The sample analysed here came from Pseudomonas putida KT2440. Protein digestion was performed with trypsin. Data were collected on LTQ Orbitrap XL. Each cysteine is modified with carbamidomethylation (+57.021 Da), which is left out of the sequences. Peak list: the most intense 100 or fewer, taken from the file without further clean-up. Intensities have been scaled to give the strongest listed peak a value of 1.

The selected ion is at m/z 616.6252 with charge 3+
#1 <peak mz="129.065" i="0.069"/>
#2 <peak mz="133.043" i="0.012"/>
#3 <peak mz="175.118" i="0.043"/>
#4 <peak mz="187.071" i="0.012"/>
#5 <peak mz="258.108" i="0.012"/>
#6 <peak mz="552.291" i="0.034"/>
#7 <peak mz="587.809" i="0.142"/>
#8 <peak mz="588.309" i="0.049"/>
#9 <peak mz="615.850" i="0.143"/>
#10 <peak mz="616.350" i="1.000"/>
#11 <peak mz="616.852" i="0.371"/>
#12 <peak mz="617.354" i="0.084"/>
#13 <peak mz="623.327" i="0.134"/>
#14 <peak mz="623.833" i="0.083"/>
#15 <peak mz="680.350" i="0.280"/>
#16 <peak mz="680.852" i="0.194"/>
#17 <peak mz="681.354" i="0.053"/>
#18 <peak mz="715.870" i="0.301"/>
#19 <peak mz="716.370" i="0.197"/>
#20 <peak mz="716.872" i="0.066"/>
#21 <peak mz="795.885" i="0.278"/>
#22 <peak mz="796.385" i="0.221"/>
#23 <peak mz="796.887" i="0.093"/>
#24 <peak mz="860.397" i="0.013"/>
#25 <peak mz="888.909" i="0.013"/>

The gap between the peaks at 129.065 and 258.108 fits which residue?
Difference 129.043, in line with glutamate (E) (residue mass 129.043).

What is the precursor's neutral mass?
The m/z less the proton mass (1.00728), all multiplied by 3, is 1846.854 Da.

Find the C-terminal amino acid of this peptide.
Arginine [R].

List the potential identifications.
AGECANAASELQSEVRR
Match probability: 99%
Could also be: none

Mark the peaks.
y1+: 175.118
y9++: 552.291
y10++: 587.809
y11++: 623.327
y12++: 680.350
y13++: 715.870
y14++: 795.885
y15++: 860.397
y16++: 888.909
b2+: 129.065
b3+: 258.108
internal GE: 187.071
immonium C(cam): 133.043
y10++ isotope: 588.309
y11++ isotope: 623.833
y12++ isotope: 680.852
y12++ 2nd isotope: 681.354
y13++ isotope: 716.370
y13++ 2nd isotope: 716.872
y14++ isotope: 796.385
y14++ 2nd isotope: 796.887

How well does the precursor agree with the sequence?
-2.9 ppm, based on a calculated m/z of 616.6270.

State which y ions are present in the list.
y1, y9, y10, y11, y12, y13, y14, y15 and y16.

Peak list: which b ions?
b2 and b3.